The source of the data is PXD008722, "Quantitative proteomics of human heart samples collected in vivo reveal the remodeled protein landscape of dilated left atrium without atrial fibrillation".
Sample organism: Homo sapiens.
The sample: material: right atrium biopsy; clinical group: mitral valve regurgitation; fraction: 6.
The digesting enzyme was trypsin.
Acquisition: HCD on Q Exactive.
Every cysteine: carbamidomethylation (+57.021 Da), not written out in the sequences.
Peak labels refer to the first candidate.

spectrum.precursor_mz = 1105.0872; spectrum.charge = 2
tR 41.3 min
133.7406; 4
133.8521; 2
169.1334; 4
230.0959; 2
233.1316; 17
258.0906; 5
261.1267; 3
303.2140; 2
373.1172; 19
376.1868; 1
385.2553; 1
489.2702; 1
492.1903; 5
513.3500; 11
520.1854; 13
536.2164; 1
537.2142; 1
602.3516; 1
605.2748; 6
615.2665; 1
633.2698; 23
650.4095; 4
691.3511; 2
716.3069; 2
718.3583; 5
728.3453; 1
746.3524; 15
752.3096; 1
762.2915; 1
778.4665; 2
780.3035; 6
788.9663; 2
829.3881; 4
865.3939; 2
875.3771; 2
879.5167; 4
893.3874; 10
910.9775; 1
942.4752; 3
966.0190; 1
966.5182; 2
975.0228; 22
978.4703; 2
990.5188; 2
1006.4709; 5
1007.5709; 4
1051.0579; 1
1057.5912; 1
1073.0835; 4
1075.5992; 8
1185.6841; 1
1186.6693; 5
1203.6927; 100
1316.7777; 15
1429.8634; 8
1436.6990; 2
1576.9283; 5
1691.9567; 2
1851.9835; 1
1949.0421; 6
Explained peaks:
  303.21 y_2 +RK
  513.35 y_4 +PI
  650.41 y_5 +H
  778.47 y_6 +Q
  879.52 y_7 +T
  1007.57 y_8 +Q
  1203.69 y_10 +PV
  602.35 y_10 2+
  1316.78 y_11 +I
  1429.86 y_12 +L
  1576.93 y_13 +F
  788.97 y_13 2+
  1691.96 y_14 +D
  1851.98 y_15 +C
  1949.04 y_16 +P
  975.02 y_16 2+
  261.13 b_2 +M(+15.99)I
  780.30 b_6
  893.39 b_7 +L
  1006.47 b_8 +I
  1185.68 y_10-H2O
  1186.67 y_10-NH3
  966.02 y_16-H2O 2+
  966.52 y_16-NH3 2+
  716.31 b_6-CH4SO
  762.29 b_6-H2O
  829.39 b_7-CH4SO
  875.38 b_7-H2O
  942.48 b_8-CH4SO
  233.13 a_2
  752.31 a_6
  865.39 a_7
  978.47 a_8
  1073.08 parent-CH4SO 2+
  230.10 int PC-CO
  258.09 int PC
  373.12 int PCD
  376.19 int DFL
  489.27 int DFLI
  520.19 int PCDF
  536.22 int CDFL
  633.27 int PCDFL
  691.35 int PVQTQH
  746.35 int PCDFLI
Ranked matches: {"M(+15.99)IPCDFLIPVQTQHPIRK": 0.99}
Mass error: +2.3 ppm
Cleavages seen: 13 of 17
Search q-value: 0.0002
Protein's organism: Homo sapiens
Observed mass: 2208.160 Da